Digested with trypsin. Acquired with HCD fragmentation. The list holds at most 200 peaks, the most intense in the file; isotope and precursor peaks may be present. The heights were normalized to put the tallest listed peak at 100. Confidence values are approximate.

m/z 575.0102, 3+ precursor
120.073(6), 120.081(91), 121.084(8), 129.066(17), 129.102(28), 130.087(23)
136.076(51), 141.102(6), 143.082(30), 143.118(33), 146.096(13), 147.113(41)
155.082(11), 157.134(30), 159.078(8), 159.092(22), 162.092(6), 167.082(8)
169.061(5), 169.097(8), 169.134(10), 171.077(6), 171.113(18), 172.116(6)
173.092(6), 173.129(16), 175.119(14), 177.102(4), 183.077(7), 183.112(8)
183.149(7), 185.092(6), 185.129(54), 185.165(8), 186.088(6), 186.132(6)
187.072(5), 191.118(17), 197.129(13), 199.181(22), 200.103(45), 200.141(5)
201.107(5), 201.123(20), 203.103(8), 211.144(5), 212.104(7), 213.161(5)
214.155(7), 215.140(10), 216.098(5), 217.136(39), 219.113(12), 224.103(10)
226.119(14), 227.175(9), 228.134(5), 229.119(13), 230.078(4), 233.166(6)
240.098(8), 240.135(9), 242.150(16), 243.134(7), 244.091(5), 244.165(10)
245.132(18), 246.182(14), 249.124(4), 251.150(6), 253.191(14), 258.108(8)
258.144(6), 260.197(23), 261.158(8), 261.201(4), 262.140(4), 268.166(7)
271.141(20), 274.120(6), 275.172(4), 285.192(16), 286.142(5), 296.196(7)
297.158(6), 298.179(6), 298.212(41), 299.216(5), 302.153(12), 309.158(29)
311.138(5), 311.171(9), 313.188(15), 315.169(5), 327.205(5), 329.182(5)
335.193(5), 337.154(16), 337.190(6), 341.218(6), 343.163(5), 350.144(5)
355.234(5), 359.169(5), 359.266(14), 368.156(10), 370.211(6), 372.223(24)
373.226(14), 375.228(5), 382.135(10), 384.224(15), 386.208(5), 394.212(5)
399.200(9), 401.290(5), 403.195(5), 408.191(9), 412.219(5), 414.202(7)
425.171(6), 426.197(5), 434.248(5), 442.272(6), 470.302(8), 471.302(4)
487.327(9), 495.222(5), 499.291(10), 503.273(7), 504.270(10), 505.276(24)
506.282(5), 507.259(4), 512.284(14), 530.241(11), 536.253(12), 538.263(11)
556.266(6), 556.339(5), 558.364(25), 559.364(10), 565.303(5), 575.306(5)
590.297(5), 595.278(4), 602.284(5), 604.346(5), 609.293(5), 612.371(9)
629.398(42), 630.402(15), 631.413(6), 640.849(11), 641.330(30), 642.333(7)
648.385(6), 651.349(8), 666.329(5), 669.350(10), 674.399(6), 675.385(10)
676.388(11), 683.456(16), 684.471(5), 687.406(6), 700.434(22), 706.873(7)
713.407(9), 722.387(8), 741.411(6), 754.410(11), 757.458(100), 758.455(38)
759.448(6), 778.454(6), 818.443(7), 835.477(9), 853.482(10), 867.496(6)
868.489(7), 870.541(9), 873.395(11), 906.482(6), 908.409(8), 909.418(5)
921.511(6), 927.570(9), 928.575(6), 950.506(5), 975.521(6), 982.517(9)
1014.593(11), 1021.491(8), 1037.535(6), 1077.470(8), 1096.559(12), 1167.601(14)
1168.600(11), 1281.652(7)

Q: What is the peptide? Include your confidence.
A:
* IAIIGSGPSGLGAAAQLVK, 0.99

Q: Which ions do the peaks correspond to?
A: y1-H2O 129.10, y1-NH3 130.09, y1 147.11, a2 157.13, b2 185.13, b2 13C 186.13, int(GAA) 200.10, int(GAA) 13C 201.11, int(GLG) 228.13, int(IGS-H2O) 240.14, int(LGA) 242.15, y4^2 244.17, y2 246.18, int(IGS) 258.14, int(AAQ) 271.14, b3 298.21, b3 13C 299.22, int(AQL) 313.19, int(IGSG) 315.17, int(QLV) 341.22, int(AIIG) 355.23, y3 359.27, int(AAQL) 384.22, int(PSGLG) 412.22, y4-NH3 470.30, y4-NH3 13C 471.30, y4 487.33, y11-NH3^2 499.29, y5 558.36, y5 13C 559.36, b7 612.37, y6 629.40, y6 13C 630.40, y7 700.43, y16^2 713.41, y8 757.46, y8 13C 758.46, b10 853.48, y9 870.54, y10 927.57, y10 13C 928.58, y11 1014.59

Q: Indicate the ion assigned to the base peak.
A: Ion: y8. m/z: 757.458. Corresponds to the last 8 residues (GAAAQLVK), charge 1+.

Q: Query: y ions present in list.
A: y1, y2, y3, y4, y5, y6, y7, y8, y9, y10, y11 and y16.